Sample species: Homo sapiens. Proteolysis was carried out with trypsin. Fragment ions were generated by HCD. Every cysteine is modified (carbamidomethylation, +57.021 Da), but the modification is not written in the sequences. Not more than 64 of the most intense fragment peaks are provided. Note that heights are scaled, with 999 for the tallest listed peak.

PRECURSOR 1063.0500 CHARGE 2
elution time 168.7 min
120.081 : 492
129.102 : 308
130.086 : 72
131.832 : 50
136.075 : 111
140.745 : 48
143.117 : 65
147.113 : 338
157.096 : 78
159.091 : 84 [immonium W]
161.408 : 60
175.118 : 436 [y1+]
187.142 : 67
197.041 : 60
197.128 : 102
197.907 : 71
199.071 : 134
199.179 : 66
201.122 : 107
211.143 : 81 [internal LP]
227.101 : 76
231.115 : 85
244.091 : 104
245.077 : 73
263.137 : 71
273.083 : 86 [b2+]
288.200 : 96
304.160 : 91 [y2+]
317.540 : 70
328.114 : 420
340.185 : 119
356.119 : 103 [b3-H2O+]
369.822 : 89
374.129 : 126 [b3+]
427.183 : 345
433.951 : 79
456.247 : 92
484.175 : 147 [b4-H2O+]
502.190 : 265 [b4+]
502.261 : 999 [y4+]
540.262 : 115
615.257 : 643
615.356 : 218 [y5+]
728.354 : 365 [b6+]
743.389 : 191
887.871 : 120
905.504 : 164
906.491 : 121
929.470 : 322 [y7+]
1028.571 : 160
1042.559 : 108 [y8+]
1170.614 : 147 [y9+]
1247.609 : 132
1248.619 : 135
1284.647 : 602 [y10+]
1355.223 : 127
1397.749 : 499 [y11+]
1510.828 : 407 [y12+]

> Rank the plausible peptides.
[+43.0058]-DNTQLLINQLWQLPTER - 0.99